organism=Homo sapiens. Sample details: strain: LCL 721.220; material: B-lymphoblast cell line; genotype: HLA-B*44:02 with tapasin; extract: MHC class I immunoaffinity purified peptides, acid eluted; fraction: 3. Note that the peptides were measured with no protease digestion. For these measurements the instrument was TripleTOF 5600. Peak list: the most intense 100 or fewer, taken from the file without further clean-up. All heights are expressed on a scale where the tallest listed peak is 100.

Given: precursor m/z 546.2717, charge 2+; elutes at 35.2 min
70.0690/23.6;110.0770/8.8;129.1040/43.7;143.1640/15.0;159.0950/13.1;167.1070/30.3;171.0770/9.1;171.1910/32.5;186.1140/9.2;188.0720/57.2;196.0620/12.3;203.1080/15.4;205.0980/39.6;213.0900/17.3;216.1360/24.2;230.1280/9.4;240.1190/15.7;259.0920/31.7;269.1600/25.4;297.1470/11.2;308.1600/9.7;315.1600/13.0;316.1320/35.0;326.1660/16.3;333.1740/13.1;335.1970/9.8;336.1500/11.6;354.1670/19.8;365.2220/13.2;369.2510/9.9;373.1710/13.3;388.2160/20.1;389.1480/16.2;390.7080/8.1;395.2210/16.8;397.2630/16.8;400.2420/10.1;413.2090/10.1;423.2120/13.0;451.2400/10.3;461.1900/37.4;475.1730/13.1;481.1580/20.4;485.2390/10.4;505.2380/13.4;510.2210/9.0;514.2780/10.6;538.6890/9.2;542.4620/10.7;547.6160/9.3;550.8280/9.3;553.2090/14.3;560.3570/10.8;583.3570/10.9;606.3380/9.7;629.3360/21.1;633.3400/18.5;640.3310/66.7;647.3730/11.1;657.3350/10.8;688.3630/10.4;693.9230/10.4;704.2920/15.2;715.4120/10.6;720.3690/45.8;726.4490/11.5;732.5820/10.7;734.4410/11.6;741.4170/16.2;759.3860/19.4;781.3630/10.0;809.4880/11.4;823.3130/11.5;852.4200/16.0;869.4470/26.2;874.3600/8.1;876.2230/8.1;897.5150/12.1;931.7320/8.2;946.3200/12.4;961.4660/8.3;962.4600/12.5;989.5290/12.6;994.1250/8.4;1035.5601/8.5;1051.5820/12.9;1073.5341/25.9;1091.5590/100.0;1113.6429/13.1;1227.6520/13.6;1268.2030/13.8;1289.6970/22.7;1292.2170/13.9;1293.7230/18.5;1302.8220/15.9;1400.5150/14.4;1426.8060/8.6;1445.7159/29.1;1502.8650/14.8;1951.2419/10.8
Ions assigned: [(205.0980, "y1"), (505.2380, "y4"), (633.3400, "y5"), (720.3690, "y6"), (259.0920, "b2"), (759.3860, "b7"), (316.1320, "y2-NH3"), (308.1600, "y5-H2O²⁺"), (354.1670, "b3-H2O"), (640.3310, "b6-H2O"), (869.4470, "b8-H2O")]
Best hit: EELSKATQW (prob. 99%)
PTMs: none; Molecular formula: C48H74N12O17; Bond coverage: 6 of 8; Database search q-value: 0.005; Species: Homo sapiens; Precursor neutral mass: 1090.529 Da; Residues the ladder does not order: A6-T7